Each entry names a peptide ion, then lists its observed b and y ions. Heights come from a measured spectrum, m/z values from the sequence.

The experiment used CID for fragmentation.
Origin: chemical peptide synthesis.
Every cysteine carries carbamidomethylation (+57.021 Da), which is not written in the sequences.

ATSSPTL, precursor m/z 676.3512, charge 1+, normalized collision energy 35
233.150 <40> (y2)
330.202 <1000> (y3)
347.156 <30> (b4)
417.234 <130> (y4)
444.209 <30> (b5)
504.266 <110> (y5)
545.257 <170> (b6)
605.314 <30> (y6)

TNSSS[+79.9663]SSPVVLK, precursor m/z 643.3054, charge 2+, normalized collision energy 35
216.098 <570> (b2)
260.197 <480> (y2)
303.130 <260> (b3)
321.713 <10> (y6 2+)
359.265 <520> (y3)
365.229 <30> (y7 2+)
390.162 <70> (b4)
448.728 <40> (y8 2+)
458.334 <60> (y4)
535.760 <280> (y10 2+)
555.386 <840> (y5)
557.160 <180> (b5)
592.782 <150> (y11 2+)
729.451 <390> (y7)
731.224 <130> (b7)
828.277 <90> (b8)
896.449 <300> (y8)
927.346 <80> (b9)
983.481 <290> (y9)
1026.414 <220> (b10)
1070.513 <1000> (y10)
1139.498 <230> (b11)

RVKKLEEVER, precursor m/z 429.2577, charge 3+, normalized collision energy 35
175.119 <400> (y1)
202.119 <25> (y3 2+)
256.687 <825> (b4 2+)
304.162 <950> (y2)
313.229 <700> (b5 2+)
331.161 <50> (y5 2+)
377.750 <675> (b6 2+)
384.272 <600> (b3)
387.703 <75> (y6 2+)
403.230 <650> (y3)
442.272 <250> (b7 2+)
451.751 <200> (y7 2+)
491.806 <225> (b8 2+)
512.367 <525> (b4)
515.798 <150> (y8 2+)
532.273 <1000> (y4)
556.327 <500> (b9 2+)
565.332 <325> (y9 2+)
625.451 <75> (b5)
661.315 <750> (y5)
774.399 <400> (y6)
902.494 <25> (y7)

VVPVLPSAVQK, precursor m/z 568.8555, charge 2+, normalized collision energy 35
469.787 <1000> (y9 2+)
508.349 <30> (b5)
629.362 <60> (y6)
742.446 <20> (y7)
938.567 <50> (y9)

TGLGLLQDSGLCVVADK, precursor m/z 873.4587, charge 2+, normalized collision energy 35
262.140 <30> (y2)
272.160 <10> (b3)
329.182 <30> (b4)
333.177 <220> (y3)
432.245 <230> (y4)
442.266 <160> (b5)
531.314 <120> (y5)
532.258 <20> (y10 2+)
555.350 <170> (b6)
596.287 <30> (y11 2+)
652.829 <70> (y12 2+)
683.409 <120> (b7)
691.344 <310> (y6)
709.371 <20> (y13 2+)
737.882 <130> (y14 2+)
794.424 <210> (y15 2+)
798.436 <260> (b8)
804.428 <90> (y7)
822.935 <70> (y16 2+)
861.450 <300> (y8)
885.468 <30> (b9)
942.489 <30> (b10)
948.482 <560> (y9)
1055.573 <110> (b11)
1063.509 <880> (y10)
1191.567 <1000> (y11)
1215.604 <60> (b12)
1304.651 <890> (y12)
1314.672 <190> (b13)
1413.741 <280> (b14)
1417.736 <90> (y13)
1474.757 <90> (y14)
1484.778 <90> (b15)
1599.805 <90> (b16)

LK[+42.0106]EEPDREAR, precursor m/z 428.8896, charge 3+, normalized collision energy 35
246.156 <30> (y2)
266.154 <70> (y4 2+)
284.197 <150> (b2)
372.193 <190> (y6 2+)
375.199 <10> (y3)
413.239 <30> (b3)
436.715 <60> (y7 2+)
501.236 <1000> (y8 2+)
542.282 <30> (b4)
586.289 <270> (y9 2+)

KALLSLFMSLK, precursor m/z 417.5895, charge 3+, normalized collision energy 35
130.602 <24> (y2 2+)
147.113 <36> (y1)
157.115 <36> (b3 2+)
200.139 <12> (b2)
213.657 <24> (b4 2+)
239.638 <96> (y4 2+)
257.173 <60> (b5 2+)
260.197 <60> (y2)
313.223 <844> (b3)
313.715 <470> (b6 2+)
347.229 <193> (y3)
369.715 <217> (y6 2+)
387.250 <458> (b7 2+)
426.307 <108> (b4)
452.770 <120> (b8 2+)
469.773 <36> (y8 2+)
478.269 <699> (y4)
496.286 <169> (b9 2+)
513.340 <386> (b5)
526.315 <12> (y9 2+)
552.828 <132> (b10 2+)
561.833 <24> (y10 2+)
625.338 <1000> (y5)
626.424 <928> (b6)
738.422 <60> (y6)
773.492 <60> (b7)
825.454 <12> (y7)

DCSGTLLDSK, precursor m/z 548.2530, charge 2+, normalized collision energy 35
234.145 <140> (y2)
276.065 <270> (b2)
349.172 <210> (y3)
363.097 <70> (b3)
420.118 <20> (b4)
462.256 <170> (y4)
490.740 <70> (y9 2+)
521.166 <60> (b5)
575.340 <140> (y5)
634.250 <80> (b6)
676.388 <90> (y6)
733.409 <360> (y7)
747.334 <130> (b7)
820.441 <1000> (y8)
862.361 <120> (b8)
949.393 <20> (b9)

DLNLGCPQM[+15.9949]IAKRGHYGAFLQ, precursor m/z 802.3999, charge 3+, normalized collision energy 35
260.160 <30> (y2)
343.161 <200> (b3)
407.229 <20> (y3)
456.245 <100> (b4)
513.267 <50> (b5)
624.336 <50> (y11 2+)
673.297 <170> (b6)
680.878 <50> (y12 2+)
698.351 <60> (y6)
754.396 <340> (y13 2+)
757.384 <90> (b13 2+)
770.350 <180> (b7)
785.895 <480> (b14 2+)
818.425 <20> (y14 2+)
835.410 <30> (y7)
854.424 <70> (b15 2+)
866.951 <280> (y15 2+)
892.431 <30> (y8)
946.967 <190> (y16 2+)
964.467 <50> (b17 2+)
975.477 <1000> (y17 2+)
999.985 <30> (b18 2+)
1032.019 <350> (y18 2+)
1045.444 <50> (b9)
1048.532 <40> (y9)
1073.520 <290> (b19 2+)
1089.041 <290> (y19 2+)
1130.062 <340> (b20 2+)
1145.583 <20> (y20 2+)
1176.627 <30> (y10)
1247.664 <60> (y11)
1357.660 <10> (b12)
1360.748 <30> (y12)

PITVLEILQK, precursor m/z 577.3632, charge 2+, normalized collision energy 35
211.144 <120> (b2)
275.171 <30> (y2)
312.192 <110> (b3)
388.255 <70> (y3)
411.260 <90> (b4)
501.340 <90> (y4)
524.344 <100> (b5)
630.382 <230> (y5)
653.387 <90> (b6)
743.466 <360> (y6)
766.471 <80> (b7)
842.535 <200> (y7)
879.555 <80> (b8)
943.582 <1000> (y8)
1007.614 <70> (b9)
1056.666 <30> (y9)

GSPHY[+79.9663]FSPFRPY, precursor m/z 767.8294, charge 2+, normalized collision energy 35
279.134 <70> (y2)
379.172 <40> (b4)
435.235 <50> (y3)
457.232 <10> (y7 2+)
477.181 <10> (b8 2+)
550.716 <20> (b9 2+)
582.303 <20> (y4)
622.202 <160> (b5)
628.766 <230> (b10 2+)
647.276 <140> (y9 2+)
677.292 <40> (b11 2+)
679.356 <320> (y5)
695.803 <1000> (y10 2+)
739.319 <140> (y11 2+)
856.303 <110> (b7)
913.457 <190> (y7)
953.355 <10> (b8)
1100.424 <30> (b9)
1156.486 <170> (y8)
1256.525 <160> (b10)
1293.545 <140> (y9)